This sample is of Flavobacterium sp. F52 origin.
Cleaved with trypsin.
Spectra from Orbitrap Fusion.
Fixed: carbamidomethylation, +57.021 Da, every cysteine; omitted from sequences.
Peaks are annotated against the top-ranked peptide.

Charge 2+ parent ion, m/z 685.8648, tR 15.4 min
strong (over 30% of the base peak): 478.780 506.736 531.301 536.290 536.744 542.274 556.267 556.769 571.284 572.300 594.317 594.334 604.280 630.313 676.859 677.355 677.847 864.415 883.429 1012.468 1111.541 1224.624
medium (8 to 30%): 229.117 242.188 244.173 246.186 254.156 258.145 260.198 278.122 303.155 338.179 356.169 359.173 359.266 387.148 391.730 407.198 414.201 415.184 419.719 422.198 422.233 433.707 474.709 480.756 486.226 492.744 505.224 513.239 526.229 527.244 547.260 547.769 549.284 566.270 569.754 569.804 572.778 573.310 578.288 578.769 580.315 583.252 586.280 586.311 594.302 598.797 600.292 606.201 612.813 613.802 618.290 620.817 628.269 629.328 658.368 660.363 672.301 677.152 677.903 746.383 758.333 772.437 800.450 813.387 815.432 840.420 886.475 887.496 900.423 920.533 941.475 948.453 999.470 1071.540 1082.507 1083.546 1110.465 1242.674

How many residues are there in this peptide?
The peptide is 12 residues long.

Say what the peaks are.
ion	m/z
y2	260.198
y3	359.266
y7	800.450
y8++	478.780
y9++	536.290
y11++	629.328
b4	415.184
b5	571.284
b8	883.429
b9	1012.468
b9++	506.736
b10	1111.541
b10++	556.267
b11	1224.624
b11++	612.813
y2-H2O	242.188
y7-H2O++	391.730
y11-NH3++	620.817
b8-NH3++	433.707
b10-H2O++	547.260
a10	1083.546
parent-H2O++	676.859
parent-NH3++	677.355

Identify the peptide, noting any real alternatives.
- LADDRPSQEVIK [confident]

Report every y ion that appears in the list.
y2, y3, y7, y8, y9 and y11.

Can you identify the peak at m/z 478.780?
Identity of m/z 478.780: y8++ - the last 8 residues (RPSQEVIK), charge 2+.

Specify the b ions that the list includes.
b4, b5, b8, b9, b10 and b11.

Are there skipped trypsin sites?
Count: 0.